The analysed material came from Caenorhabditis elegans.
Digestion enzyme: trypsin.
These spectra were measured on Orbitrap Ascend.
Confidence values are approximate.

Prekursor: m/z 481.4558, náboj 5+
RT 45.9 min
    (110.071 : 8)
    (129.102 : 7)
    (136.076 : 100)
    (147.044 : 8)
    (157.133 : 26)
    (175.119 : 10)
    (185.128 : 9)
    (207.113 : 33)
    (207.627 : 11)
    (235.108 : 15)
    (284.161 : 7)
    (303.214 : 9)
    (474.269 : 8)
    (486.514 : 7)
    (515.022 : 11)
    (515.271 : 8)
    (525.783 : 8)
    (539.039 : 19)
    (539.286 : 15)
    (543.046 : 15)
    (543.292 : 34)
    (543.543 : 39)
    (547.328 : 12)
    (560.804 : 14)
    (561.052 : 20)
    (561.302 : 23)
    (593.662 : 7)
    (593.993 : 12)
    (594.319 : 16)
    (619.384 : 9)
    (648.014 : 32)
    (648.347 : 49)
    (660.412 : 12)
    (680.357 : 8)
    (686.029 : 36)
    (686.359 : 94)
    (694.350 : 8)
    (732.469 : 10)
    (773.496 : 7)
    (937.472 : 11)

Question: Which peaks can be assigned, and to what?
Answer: 175.119 is y1 +R; 303.214 is y2 +K; 694.350 is y5 +FDE; 937.472 is y7 +DK; 525.783 is y8^2 +I; 593.662 is y14^3; 648.014 is y15^3 +Y; 686.029 is y16^3 +N; 235.108 is b2 +YA; 207.627 is y3-H2O^2; 207.113 is a2; 110.071 is imm H; 136.076 is imm Y; 593.993 is y14^3 isotope; 648.347 is y15^3 isotope

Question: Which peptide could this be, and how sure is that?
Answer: YALNYQRPPLHIDKFDEKR [99%]

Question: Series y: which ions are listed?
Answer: y1, y2, y5, y7, y8, y14, y15 and y16.